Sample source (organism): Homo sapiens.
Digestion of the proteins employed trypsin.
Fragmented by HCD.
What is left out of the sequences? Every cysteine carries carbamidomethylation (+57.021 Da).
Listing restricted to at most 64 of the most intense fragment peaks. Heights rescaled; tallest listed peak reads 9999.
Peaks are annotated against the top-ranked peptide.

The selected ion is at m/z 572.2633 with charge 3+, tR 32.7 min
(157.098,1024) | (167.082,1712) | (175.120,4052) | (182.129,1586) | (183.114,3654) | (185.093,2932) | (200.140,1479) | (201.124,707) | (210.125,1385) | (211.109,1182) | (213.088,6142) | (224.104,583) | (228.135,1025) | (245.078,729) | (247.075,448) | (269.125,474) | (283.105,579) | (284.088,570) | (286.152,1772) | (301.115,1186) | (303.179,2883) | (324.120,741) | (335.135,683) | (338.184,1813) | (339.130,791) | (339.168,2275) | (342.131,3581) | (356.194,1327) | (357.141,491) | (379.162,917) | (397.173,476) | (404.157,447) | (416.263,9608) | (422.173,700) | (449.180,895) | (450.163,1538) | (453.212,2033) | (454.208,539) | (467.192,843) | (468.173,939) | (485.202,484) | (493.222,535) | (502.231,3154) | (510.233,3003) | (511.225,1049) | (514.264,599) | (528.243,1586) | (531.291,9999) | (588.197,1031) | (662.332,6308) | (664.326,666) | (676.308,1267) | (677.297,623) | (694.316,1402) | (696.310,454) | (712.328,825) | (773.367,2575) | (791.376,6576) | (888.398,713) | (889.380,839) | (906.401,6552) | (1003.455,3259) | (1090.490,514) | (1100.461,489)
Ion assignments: y4 = 531.291; y3 = 416.263; y6 = 791.376; y7 = 906.401; y5 = 662.332; internal PD = 213.088; y1 = 175.120; internal PDE = 342.131; y8 = 1003.455; y8++ = 502.231; b5-H2O = 510.233; internal PS = 185.093; y2 = 303.179; y6-H2O = 773.367; b3-NH3 = 339.168; b4-H2O = 453.212; b3-H2O = 338.184; y2-NH3 = 286.152; internal PS-H2O = 167.082; b5 = 528.243; a2 = 200.140; b7-H2O = 694.316; b2-H2O = 210.125; b3 = 356.194; internal QN(deam)G = 301.115; b2-NH3 = 211.109; internal PDEMD = 588.197; b2 = 228.135; internal PS-CO = 157.098; y7-NH3 = 889.380; b7 = 712.328; internal PDE-H2O = 324.120; internal DE = 245.078; y7-H2O = 888.398; y4-NH3 = 514.264; y8-H2O++ = 493.222; y9 = 1090.490; internal N(deam)GPS = 357.141; internal PSPD = 397.173; internal MD = 247.075
ID: QVQN(deam)GPSPDEMDIQR [secure, 99%]
Elemental formula: C69H111N21O28S
Calculated mass: 1713.7628 Da
Mass error: +3.1 ppm
Share of listed intensity explained: 82%
Cleavages seen: 12 of 14
Protein match: Ena/VASP-like protein (EVL, Q9UI08)
Protein's organism: Homo sapiens
Observed mass: 1713.768 Da